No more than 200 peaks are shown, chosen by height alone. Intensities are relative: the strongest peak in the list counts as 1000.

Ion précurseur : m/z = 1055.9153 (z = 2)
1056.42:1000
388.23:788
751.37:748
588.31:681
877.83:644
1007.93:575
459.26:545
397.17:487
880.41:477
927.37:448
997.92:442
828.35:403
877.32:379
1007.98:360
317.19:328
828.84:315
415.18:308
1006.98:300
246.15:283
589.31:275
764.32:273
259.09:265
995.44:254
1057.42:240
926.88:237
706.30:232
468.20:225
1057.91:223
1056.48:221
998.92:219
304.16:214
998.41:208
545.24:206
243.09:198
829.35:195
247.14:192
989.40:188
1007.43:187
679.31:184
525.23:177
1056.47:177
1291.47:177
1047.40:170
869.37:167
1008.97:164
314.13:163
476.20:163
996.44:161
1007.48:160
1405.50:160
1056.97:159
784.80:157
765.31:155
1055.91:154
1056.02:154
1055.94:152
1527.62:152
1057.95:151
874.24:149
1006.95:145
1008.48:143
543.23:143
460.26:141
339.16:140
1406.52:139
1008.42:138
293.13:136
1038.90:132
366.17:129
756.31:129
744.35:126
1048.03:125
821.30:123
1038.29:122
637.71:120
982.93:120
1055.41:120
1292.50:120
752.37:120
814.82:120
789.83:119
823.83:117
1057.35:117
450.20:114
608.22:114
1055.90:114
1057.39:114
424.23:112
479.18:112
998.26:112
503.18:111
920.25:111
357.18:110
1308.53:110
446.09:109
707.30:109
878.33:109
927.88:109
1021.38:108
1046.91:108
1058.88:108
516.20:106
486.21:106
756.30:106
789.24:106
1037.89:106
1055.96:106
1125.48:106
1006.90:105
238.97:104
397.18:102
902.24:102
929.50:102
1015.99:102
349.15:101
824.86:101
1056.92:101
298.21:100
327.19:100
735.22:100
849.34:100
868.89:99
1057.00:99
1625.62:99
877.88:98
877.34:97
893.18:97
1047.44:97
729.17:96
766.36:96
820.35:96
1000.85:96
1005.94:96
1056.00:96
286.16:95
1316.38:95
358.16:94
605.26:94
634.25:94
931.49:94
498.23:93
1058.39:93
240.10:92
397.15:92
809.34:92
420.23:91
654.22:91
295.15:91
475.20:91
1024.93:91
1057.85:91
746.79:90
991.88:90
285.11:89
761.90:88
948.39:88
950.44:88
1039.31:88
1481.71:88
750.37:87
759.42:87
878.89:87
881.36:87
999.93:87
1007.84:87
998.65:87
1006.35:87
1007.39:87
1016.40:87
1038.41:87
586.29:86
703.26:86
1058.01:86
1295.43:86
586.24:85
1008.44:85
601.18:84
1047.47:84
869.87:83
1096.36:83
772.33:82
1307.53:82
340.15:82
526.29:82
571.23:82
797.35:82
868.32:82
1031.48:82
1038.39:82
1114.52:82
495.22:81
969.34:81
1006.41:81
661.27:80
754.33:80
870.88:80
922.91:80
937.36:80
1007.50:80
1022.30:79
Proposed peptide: EEVGAGYNS[+79.9663]EDEYEAAAAR
Certainty: very strong
Modified residues: phosphorylation on S9 | Theoretical neutral mass: 2109.8164 Da | Precursor error: -0.2 ppm | Backbone bonds with an ion: 15 of 18 | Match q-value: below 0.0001 | Protein: OTU domain-containing protein 5 (OTUD5, Q96G74) | Protein positions: 169-187 | Neutral mass: 2109.816 Da
Peak identities:
246.15,y2
259.09,b2
317.19,y3
340.15,b3-H2O
349.15,GAGY internal
358.16,b3
388.23,y4
397.17,b4-H2O
415.18,b4
459.26,y5
468.20,b5-H2O
486.21,b5
525.23,b6-H2O
543.23,b6
588.31,y6
589.31,y6 13C
703.26,y12^2
706.30,b7
751.37,y7
752.37,y7 13C
764.32,y14-H3PO4^2
784.80,y13^2
820.35,b8
828.35,y16-H3PO4^2
828.84,y16-H3PO4^2 13C
868.32,y16-H2O^2
877.34,y16^2
877.88,y17-H3PO4^2
880.41,y8
926.88,y17^2
969.34,b9-H2O
995.44,y9
996.44,y9 13C
1046.91,parent-H2O^2
1047.40,parent-NH3^2
1055.91,parent^2
1291.47,y11
1307.53,y12-H3PO4
1308.53,y12-H3PO4 13C
1405.50,y12
1527.62,y14-H3PO4
1625.62,y14

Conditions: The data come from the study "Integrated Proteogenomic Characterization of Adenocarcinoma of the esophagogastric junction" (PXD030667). The sample was taken from Homo sapiens. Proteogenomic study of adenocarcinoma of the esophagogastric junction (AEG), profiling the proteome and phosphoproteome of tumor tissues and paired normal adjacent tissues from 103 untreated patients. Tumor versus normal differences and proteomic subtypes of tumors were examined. The enzyme used for digestion was trypsin. Mass spectrometer used: autoflex.